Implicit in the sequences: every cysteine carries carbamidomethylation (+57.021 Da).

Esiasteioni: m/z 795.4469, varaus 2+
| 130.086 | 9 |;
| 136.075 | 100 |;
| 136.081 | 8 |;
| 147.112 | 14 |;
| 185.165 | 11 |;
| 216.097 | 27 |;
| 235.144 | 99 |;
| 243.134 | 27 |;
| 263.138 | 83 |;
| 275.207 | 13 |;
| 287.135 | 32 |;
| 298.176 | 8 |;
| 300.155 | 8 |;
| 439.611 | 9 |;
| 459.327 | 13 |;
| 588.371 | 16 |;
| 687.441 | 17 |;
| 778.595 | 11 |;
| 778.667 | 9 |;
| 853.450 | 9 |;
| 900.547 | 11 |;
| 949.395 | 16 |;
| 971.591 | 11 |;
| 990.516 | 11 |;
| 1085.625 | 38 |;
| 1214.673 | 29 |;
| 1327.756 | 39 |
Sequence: YVIENANVVEAIKK
Posterior probability: 0.99
PTMs: none | Intensity explained: 78% | Bonds covered: 10 of 13 | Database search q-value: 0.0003 | Source protein: Chalcone-flavonone isomerase family protein (KK1_024325, A0A151SGB9) | Species: Cajanus cajan | Residues whose order the peaks leave open: Y1-V2, N7-V8, A11-I12
Fragment assignments: y1 = 147.112, y2 = 275.207, y4 = 459.327, y5 = 588.371, y6 = 687.441, y8 = 900.547, y9 = 971.591, y10 = 1085.625, y11 = 1214.673, y12 = 1327.756, b2 = 263.138, y1-NH3 = 130.086, a2 = 235.144, internal-IE = 243.134, internal-VEA = 300.155, immonium Y = 136.075

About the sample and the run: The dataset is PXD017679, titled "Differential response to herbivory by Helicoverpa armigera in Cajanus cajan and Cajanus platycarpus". Species: Cajanus cajan. The digestion used trypsin. Spectra were acquired on Q Exactive HF.